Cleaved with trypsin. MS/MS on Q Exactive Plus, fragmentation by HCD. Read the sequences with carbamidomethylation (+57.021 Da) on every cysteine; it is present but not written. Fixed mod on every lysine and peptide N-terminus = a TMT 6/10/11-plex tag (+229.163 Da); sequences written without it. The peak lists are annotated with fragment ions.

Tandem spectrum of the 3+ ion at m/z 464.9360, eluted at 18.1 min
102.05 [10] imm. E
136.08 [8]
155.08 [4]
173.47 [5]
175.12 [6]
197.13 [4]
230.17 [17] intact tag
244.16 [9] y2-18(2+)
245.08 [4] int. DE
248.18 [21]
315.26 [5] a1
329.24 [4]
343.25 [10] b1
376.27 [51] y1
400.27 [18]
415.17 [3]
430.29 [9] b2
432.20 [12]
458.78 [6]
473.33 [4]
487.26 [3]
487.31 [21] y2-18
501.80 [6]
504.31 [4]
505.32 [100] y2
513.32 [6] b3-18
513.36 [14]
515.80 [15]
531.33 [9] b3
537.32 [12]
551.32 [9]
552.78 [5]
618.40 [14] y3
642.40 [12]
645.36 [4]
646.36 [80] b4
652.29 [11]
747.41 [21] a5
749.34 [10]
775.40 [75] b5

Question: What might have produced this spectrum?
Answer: LSTDEIEK
Estimated confidence: 99%
Likely interfering peptide: VALEPGYPCR, charge 3, m/z 464.25; its peaks: 175.12 -> y1, 400.27 -> b2, 432.20 -> y3, 513.36 -> b3, 642.40 -> b4, 652.29 -> y5, 749.34 -> y6